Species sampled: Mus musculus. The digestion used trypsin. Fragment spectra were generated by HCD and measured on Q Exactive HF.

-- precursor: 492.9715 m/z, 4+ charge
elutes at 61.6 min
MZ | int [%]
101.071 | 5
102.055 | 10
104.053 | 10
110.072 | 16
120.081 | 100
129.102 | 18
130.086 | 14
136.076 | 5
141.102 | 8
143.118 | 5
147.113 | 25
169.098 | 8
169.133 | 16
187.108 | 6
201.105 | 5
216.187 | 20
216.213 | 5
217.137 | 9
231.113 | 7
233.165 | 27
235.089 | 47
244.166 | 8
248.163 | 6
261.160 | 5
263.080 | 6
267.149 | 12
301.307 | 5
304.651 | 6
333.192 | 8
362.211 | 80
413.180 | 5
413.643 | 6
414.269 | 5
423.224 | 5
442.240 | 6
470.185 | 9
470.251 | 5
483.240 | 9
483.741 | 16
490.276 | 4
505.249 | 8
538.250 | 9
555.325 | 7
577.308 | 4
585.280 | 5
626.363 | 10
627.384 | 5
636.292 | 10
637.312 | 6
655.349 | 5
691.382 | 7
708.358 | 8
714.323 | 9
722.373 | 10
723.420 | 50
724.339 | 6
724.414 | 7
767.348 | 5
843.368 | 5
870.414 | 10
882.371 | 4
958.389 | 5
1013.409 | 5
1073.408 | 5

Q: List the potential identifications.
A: IMNRSFFDDEEDHWK
Estimated probability: 99%

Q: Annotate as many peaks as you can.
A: 147.113 (y1), 333.192 (y2), 470.251 (y3), 585.280 (y4), 714.323 (y5), 843.368 (y6), 958.389 (y7), 1073.408 (y8), 129.102 (y1-H2O), 130.086 (y1-NH3), 413.180 (y6-H2O 2+), 217.137 (a2), 505.249 (int NRSF), 102.055 (immonium E), 104.053 (immonium M), 110.072 (immonium H), 120.081 (immonium F)

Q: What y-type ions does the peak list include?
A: y1, y2, y3, y4, y5, y6, y7 and y8.

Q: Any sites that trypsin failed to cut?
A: n = 1; after R4.

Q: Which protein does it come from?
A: Kinesin-like protein KIF3B (Kif3b, Q61771), residues 599 to 613.

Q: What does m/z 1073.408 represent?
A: m/z 1073.408: y8, the last 8 residues (DDEEDHWK), charge 1+.